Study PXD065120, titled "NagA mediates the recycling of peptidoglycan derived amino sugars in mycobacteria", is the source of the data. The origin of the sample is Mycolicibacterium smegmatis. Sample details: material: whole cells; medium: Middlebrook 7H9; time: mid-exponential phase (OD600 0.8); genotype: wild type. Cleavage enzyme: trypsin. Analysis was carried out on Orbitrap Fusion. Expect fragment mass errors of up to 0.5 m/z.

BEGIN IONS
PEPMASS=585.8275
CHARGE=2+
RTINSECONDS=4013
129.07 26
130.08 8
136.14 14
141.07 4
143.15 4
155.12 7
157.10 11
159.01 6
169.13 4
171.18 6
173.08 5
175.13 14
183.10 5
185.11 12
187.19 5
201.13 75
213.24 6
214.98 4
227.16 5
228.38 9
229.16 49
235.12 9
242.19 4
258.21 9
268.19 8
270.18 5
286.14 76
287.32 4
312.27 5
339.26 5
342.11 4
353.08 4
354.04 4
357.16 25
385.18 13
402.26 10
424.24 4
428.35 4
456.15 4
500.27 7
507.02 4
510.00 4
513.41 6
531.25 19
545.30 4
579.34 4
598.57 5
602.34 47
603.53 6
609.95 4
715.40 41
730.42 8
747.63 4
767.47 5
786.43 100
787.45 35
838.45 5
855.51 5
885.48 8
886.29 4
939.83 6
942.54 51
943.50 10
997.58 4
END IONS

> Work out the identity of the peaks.
175.13: y1
402.26: y3
531.25: y4
602.34: y5
715.40: y6
786.43: y7
885.48: y8
942.54: y9
229.16: b2
286.14: b3
385.18: b4
456.15: b5
157.10: y1-H2O
268.19: b3-H2O
201.13: a2
258.21: a3
357.16: a4
603.53: y5 M+1
787.45: y7 M+1
886.29: y8 M+1
943.50: y9 M+1

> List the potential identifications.
DLGVALAEQVR
Confidence in the match: 0.99
Other possibilities: none in contention

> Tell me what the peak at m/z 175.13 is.
m/z 175.13 is due to y1, that is, the last residue (R), charge 1+.

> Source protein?
Lipolytic enzyme, G-D-S-L (MSMEG_6317, A0R5U7), residues 203 to 213.